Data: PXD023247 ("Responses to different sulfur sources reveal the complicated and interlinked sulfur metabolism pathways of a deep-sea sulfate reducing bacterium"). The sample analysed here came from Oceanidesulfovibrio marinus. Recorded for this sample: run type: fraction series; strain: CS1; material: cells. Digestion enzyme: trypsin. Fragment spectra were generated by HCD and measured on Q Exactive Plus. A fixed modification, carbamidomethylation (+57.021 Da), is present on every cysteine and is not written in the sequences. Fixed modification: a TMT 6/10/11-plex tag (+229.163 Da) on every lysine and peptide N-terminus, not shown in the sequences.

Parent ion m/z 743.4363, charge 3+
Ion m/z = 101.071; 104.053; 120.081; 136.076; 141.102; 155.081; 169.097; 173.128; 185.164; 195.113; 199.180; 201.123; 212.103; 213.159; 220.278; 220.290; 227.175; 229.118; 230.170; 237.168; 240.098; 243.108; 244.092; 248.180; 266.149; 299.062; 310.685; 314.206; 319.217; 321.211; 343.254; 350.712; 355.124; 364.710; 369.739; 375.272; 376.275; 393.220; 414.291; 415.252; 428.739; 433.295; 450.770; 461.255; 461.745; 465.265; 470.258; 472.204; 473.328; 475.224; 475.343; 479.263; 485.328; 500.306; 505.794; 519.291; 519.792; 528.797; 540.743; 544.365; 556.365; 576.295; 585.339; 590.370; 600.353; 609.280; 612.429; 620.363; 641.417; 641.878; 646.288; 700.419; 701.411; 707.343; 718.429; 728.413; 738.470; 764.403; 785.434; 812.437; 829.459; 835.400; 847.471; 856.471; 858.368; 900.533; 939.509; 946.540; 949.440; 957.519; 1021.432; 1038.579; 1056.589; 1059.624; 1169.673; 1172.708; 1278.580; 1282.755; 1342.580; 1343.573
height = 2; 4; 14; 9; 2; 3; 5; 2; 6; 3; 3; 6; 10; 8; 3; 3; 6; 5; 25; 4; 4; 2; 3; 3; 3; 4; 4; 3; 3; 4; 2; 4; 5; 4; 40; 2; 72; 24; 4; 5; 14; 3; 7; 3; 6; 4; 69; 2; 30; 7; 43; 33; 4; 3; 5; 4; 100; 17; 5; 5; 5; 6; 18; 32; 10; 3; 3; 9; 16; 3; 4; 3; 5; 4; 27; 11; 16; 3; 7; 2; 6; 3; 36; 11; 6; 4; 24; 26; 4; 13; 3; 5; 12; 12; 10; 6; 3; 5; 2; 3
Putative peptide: AIADQGATVLLVEQDVK
Confidence: 99%
Mods: only the fixed ones
Molecular formula: C93[13C]8H172N22[15N]2O31
Monoisotopic mass: 2227.2829 Da
Precursor error: +1.9 ppm
Bonds covered: 15 of 16
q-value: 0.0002
Stretches of unproven order: A1-I2
Annotation:
376.275 → y1+
475.343 → y2+
590.370 → y3+
718.429 → y4+
847.471 → y5+
946.540 → y6+
1059.624 → y7+
1172.708 → y8+
414.291 → b2+
485.328 → b3+
600.353 → b4+
728.413 → b5+
785.434 → b6+
856.471 → b7+
957.519 → b8+
1056.589 → b9+
1169.673 → b10+
1282.755 → b11+
700.419 → y4-H2O+
350.712 → y4-H2O++
829.459 → y5-H2O+
465.265 → y6-NH3++
939.509 → b8-H2O+
1038.579 → b9-H2O+
314.206 → internal TVL
470.258 → internal LVEQ
472.204 → internal VEQD
101.071 → imm Q
230.170 → whole tag